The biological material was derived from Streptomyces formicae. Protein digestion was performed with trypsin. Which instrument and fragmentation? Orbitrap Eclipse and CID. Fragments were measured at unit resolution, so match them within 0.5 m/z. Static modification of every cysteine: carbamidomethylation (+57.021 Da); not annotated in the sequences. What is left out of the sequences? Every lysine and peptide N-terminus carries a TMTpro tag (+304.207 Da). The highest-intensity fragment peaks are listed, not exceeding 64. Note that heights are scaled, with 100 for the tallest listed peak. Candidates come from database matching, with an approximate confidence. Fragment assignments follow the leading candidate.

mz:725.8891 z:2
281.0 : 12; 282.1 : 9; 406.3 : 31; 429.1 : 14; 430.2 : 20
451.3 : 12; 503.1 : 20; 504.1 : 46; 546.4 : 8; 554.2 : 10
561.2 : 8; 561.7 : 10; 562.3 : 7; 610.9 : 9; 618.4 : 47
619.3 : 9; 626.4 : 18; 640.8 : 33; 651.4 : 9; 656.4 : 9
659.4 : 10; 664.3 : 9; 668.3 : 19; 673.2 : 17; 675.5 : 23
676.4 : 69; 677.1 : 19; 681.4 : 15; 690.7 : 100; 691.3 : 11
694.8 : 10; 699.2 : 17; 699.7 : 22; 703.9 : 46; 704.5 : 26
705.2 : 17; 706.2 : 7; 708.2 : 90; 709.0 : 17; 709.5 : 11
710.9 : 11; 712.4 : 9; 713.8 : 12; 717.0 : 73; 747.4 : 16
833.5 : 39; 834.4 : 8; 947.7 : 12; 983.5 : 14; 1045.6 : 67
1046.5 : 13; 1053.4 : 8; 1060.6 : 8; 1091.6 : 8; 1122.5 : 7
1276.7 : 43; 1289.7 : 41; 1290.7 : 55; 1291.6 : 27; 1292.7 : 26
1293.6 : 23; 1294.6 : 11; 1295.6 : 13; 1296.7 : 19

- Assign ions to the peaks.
  717.0 parent-H2O++, 1045.6 y9+, 618.4 b3+, 504.1 y4+, 1276.7 b9+, 833.5 y7+, 406.3 b1+, 704.5 y6+, 747.4 b4+, 1046.5 y9+ isotope, 619.3 b3+ isotope, 834.4 y7+ isotope, 1060.6 b7+

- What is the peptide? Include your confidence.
  TPDELSLTDR (confident, 98%)

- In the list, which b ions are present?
  b1, b3, b4, b7 and b9.

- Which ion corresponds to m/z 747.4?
  m/z: 747.4 | Ion: b4+ | Description: the first 4 residues (TPDE), charge 1+

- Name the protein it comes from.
  assimilatory sulfite reductase (ferredoxin) (KY5_2545, A0A291Q7V3), residues 72 to 81.